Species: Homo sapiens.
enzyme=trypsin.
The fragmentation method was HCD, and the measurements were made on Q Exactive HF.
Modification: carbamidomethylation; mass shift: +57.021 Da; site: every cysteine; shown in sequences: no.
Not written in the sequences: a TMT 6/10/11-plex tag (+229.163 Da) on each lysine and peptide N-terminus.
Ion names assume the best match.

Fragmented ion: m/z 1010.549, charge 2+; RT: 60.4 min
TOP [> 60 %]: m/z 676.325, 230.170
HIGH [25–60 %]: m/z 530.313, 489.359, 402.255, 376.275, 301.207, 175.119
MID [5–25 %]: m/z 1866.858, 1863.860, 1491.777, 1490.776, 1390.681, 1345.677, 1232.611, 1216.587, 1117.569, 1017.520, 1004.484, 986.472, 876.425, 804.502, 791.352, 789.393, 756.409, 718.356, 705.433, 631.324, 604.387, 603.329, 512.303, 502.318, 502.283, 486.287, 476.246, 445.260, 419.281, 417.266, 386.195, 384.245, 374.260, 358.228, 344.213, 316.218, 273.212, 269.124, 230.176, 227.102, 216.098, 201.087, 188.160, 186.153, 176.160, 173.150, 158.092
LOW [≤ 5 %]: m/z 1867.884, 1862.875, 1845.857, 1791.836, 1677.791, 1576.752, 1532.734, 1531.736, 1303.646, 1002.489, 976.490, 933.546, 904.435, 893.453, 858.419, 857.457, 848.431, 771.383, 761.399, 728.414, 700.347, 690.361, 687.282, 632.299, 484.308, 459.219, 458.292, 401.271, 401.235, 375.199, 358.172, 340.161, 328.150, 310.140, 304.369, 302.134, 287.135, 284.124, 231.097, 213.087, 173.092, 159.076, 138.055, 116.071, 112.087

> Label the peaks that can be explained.
376.275 = y1, 489.359 = y2, 604.387 = y3, 705.433 = y4, 804.502 = y5, 933.546 = y6, 1490.776 = y11, 301.207 = b1, 402.255 = b2, 530.313 = b3, 756.409 = b5, 857.457 = b6, 1216.587 = b9, 1531.736 = b12, 384.245 = b2-H2O, 512.303 = b3-H2O, 273.212 = a1, 374.260 = a2, 502.318 = a3, 728.414 = a5, 310.140 = internal PET-H2O, 328.150 = internal PET, 687.282 = internal PETTEE, 230.170 = intact tag, 1491.777 = y11 iso1, 1532.734 = b12 iso1

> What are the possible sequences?
ATQPETTEEVTDLK (confidence 99%)

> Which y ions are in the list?
y1, y2, y3, y4, y5, y6 and y11.

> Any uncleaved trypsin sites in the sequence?
No missed cleavages.

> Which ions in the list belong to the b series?
b1, b2, b3, b5, b6, b9 and b12.

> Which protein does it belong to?
Shootin-1 (SHTN1, A0MZ66), residues 393 to 406.